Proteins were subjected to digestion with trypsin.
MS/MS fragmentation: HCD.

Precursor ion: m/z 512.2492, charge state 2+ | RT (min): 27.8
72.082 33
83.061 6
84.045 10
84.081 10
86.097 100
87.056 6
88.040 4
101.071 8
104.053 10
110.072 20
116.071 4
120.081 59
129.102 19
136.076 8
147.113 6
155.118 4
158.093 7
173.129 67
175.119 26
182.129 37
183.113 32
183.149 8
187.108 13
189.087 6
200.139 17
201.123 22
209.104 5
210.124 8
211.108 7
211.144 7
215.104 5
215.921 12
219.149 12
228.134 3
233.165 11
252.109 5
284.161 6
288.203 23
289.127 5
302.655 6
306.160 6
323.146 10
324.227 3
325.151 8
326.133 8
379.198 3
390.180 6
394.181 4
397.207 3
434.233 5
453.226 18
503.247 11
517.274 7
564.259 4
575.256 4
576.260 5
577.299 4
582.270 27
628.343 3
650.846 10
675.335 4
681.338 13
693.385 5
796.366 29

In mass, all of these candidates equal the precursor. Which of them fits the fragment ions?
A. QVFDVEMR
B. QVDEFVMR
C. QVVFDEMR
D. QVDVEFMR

(D)
Count the b and y ions that match: 5 for A, 5 for B, 4 for C and 7 for D.

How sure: 0.99
Assignments: 72.082 (V immonium) | 84.045 (E-H2O immonium) | 88.040 (D immonium) | 101.071 (a1) | 104.053 (M immonium) | 120.081 (F immonium) | 158.093 (y1-NH3) | 175.119 (y1) | 200.139 (a2) | 210.124 (b2-H2O) | 211.108 (b2-NH3) | 228.134 (b2) | 306.160 (y2) | 325.151 (b3-H2O) | 326.133 (b3-NH3) | 453.226 (y3) | 503.247 (precursor-H2O(2+)) | 564.259 (y4-H2O) | 582.270 (y4) | 681.338 (y5) | 796.366 (y6)